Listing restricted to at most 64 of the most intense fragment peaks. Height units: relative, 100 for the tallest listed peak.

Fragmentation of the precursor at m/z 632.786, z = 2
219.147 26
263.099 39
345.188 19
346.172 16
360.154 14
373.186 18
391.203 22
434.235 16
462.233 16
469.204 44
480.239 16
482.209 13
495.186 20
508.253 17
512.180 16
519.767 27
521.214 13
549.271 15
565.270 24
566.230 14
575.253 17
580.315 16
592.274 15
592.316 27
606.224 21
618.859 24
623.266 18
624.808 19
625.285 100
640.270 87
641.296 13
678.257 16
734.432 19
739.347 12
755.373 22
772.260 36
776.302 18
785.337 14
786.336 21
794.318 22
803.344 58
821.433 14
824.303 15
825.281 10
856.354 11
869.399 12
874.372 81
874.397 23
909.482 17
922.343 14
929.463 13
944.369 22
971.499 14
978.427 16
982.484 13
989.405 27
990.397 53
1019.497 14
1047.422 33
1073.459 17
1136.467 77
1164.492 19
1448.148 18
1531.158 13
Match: KFDAYC(cam)FDAK (confident, 99%)
Modified residues: carbamidomethylation on C6
Formula: C58H81N13O17S
Theoretical neutral mass: 1263.5594 Da
Matched intensity: 31%
Backbone bonds with an ion: 7 of 9
Observed mass: 1263.557 Da
Identified fragments: b3-H2O = 373.186, b3 = 391.203, a4 = 434.235, b4 = 462.233, y4 = 480.239, y5 = 640.270, b6 = 785.337, y6 = 803.344, y7-H2O = 856.354, y7 = 874.372, y8 = 989.405, b8 = 1047.422, y9 = 1136.467

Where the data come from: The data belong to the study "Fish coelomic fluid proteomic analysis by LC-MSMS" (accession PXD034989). Protease for the digest: trypsin. Mass spectrometer: timsTOF Pro.